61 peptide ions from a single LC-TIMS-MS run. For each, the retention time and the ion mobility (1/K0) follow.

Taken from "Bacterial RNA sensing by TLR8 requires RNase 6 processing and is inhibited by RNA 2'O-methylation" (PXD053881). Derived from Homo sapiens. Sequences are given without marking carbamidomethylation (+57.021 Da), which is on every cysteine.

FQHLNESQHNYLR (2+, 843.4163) RT 18.9 min; 1/K0 = 1.085
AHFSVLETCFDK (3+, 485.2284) RT 51.0 min; 1/K0 = 0.751
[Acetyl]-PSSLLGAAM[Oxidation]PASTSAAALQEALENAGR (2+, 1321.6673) RT 88.5 min; 1/K0 = 1.444
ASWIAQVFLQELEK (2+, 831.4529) RT 92.2 min; 1/K0 = 1.064
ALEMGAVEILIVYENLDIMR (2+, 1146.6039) RT 95.2 min; 1/K0 = 1.395
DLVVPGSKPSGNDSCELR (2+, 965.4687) RT 36.9 min; 1/K0 = 1.113
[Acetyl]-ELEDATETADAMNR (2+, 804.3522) RT 49.0 min; 1/K0 = 0.995
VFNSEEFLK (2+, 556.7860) RT 52.1 min; 1/K0 = 0.890
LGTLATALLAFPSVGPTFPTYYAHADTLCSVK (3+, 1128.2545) RT 90.4 min; 1/K0 = 1.090
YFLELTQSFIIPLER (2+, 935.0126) RT 91.9 min; 1/K0 = 1.141
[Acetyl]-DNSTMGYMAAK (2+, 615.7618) RT 31.2 min; 1/K0 = 0.906
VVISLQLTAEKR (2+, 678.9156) RT 48.4 min; 1/K0 = 0.980
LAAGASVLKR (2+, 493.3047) RT 14.2 min; 1/K0 = 0.881
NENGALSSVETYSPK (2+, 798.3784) RT 43.0 min; 1/K0 = 1.037
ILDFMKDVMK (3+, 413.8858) RT 71.7 min; 1/K0 = 0.746
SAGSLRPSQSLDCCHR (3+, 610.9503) RT 11.9 min; 1/K0 = 0.860
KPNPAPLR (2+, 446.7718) RT 6.3 min; 1/K0 = 0.824
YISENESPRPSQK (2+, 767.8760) RT 8.3 min; 1/K0 = 0.996
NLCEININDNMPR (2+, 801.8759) RT 54.7 min; 1/K0 = 1.037
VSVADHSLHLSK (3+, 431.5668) RT 19.6 min; 1/K0 = 0.732
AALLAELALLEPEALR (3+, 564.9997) RT 92.2 min; 1/K0 = 0.888
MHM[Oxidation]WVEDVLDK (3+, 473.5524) RT 54.0 min; 1/K0 = 0.714
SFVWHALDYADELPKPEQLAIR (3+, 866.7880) RT 82.8 min; 1/K0 = 1.008
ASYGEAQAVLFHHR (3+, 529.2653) RT 36.2 min; 1/K0 = 0.789
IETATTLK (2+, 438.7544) RT 12.6 min; 1/K0 = 0.774
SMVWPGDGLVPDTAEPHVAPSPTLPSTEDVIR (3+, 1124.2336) RT 83.2 min; 1/K0 = 1.068
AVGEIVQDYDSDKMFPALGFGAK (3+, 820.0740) RT 81.1 min; 1/K0 = 0.966
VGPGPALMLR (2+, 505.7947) RT 48.7 min; 1/K0 = 0.848
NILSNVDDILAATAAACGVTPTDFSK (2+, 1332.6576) RT 93.6 min; 1/K0 = 1.351
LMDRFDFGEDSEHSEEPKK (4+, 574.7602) RT 34.9 min; 1/K0 = 0.801
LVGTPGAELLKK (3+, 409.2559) RT 35.4 min; 1/K0 = 0.769
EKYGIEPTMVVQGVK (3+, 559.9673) RT 51.4 min; 1/K0 = 0.793
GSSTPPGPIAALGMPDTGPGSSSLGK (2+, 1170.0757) RT 71.8 min; 1/K0 = 1.235
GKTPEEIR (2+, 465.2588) RT 6.1 min; 1/K0 = 0.800
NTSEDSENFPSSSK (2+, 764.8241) RT 12.5 min; 1/K0 = 0.974
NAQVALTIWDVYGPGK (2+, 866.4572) RT 81.9 min; 1/K0 = 1.075
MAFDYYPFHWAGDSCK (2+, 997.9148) RT 76.7 min; 1/K0 = 1.252
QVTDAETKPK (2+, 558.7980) RT 2.7 min; 1/K0 = 0.897
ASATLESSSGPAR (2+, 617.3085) RT 9.8 min; 1/K0 = 0.900
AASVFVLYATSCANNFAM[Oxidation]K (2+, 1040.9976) RT 79.4 min; 1/K0 = 1.302
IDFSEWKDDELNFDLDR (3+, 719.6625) RT 82.4 min; 1/K0 = 0.879
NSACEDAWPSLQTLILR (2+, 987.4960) RT 86.8 min; 1/K0 = 1.164
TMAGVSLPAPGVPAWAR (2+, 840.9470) RT 76.6 min; 1/K0 = 1.050
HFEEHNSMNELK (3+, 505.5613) RT 11.3 min; 1/K0 = 0.798
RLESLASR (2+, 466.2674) RT 8.4 min; 1/K0 = 0.801
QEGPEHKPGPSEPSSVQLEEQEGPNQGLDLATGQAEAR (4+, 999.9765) RT 51.9 min; 1/K0 = 0.916
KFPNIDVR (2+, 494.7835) RT 32.0 min; 1/K0 = 0.851
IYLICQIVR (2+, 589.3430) RT 71.3 min; 1/K0 = 0.897
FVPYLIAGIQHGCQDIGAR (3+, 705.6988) RT 72.0 min; 1/K0 = 0.894
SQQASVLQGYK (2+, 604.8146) RT 10.1 min; 1/K0 = 0.938
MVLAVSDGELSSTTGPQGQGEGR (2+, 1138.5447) RT 56.5 min; 1/K0 = 1.214
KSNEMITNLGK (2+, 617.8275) RT 17.3 min; 1/K0 = 0.927
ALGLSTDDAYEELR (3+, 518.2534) RT 23.4 min; 1/K0 = 0.797
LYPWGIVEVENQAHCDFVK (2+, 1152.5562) RT 78.5 min; 1/K0 = 1.355
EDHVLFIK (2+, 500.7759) RT 34.3 min; 1/K0 = 0.852
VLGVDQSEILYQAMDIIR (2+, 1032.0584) RT 91.6 min; 1/K0 = 1.190
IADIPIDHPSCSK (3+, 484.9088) RT 28.5 min; 1/K0 = 0.810
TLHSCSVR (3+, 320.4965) RT 2.9 min; 1/K0 = 0.675
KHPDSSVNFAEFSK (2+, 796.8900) RT 28.4 min; 1/K0 = 1.017
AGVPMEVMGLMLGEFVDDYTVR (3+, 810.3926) RT 95.3 min; 1/K0 = 1.064
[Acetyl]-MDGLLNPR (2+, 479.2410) RT 70.4 min; 1/K0 = 0.830